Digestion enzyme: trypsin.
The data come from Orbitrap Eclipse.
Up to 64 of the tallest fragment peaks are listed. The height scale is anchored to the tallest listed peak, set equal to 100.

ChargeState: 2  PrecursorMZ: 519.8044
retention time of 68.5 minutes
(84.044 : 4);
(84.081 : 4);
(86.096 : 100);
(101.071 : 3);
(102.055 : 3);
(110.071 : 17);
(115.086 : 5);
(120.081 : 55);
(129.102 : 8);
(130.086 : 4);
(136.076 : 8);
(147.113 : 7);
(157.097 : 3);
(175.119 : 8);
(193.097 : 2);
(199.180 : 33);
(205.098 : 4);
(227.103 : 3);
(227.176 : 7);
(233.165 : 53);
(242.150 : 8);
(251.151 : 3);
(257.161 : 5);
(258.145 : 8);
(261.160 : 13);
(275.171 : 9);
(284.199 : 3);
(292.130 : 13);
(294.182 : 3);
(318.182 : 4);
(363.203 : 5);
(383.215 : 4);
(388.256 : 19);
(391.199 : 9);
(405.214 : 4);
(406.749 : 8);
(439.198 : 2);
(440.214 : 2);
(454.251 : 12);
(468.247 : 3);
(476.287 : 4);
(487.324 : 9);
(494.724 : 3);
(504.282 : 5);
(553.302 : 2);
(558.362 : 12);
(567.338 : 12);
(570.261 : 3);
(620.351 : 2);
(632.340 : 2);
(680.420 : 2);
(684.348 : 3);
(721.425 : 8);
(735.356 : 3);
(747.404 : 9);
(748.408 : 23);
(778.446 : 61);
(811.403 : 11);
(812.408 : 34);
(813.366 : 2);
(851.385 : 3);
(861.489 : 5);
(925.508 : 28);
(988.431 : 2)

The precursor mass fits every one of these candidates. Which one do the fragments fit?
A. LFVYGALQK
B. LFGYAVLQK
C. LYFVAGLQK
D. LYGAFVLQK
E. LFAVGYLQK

B
b and y ions matched to peaks: 6 for A, 10 for B, 4 for C, 6 for D and 6 for E.

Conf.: 0.99
Annotated peaks: 84.044 Imm-Q-NH3, 84.081 Imm-K-NH3, 86.096 Imm-L/I, 101.071 Imm-Q, 120.081 Imm-F, 129.102 y1-H2O, 130.086 y1-NH3, 136.076 Imm-Y, 147.113 y1, 205.098 internal-FG, 233.165 a2, 242.150 internal-LQ, 257.161 y2-H2O, 258.145 y2-NH3, 261.160 b2, 275.171 y2, 284.199 internal-AVL, 292.130 internal-GYA, 318.182 b3, 388.256 y3, 391.199 internal-GYAV, 439.198 internal-FGYA, 487.324 y4, 558.362 y5, 721.425 y6, 778.446 y7, 925.508 y8